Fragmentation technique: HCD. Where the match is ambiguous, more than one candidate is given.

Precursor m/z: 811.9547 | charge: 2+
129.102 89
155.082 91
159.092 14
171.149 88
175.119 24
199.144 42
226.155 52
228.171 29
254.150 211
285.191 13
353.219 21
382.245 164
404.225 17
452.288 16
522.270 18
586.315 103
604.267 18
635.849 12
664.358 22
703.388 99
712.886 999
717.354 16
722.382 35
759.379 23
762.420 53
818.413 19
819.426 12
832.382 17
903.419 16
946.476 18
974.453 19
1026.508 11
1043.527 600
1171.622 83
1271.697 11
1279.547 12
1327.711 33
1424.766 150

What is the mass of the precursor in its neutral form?
Evaluating 2 × (m/z − 1.00728) gives 1621.895 Da.

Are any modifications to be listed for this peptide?
None to report.

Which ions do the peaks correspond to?
int PG: 155.082
imm. W: 159.092
a2: 171.149
y1: 175.119
b2: 199.144
int KP: 226.155
int VK: 228.171
int VPG: 254.150
int GVK: 285.191
b4: 353.219
int PGVK: 382.245
y4: 404.225
b5: 452.288
y9++: 522.270
y10++: 586.315
y11++: 635.849
y12++: 664.358
y6: 703.388
y13++: 712.886
y14++: 762.420
y7: 818.413
y8: 946.476
y9-NH3: 1026.508
y9: 1043.527
y10: 1171.622
y12: 1327.711
y13: 1424.766

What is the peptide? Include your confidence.
  VVPGVKPQDWISAAR, probability 99%

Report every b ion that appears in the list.
b2, b4 and b5.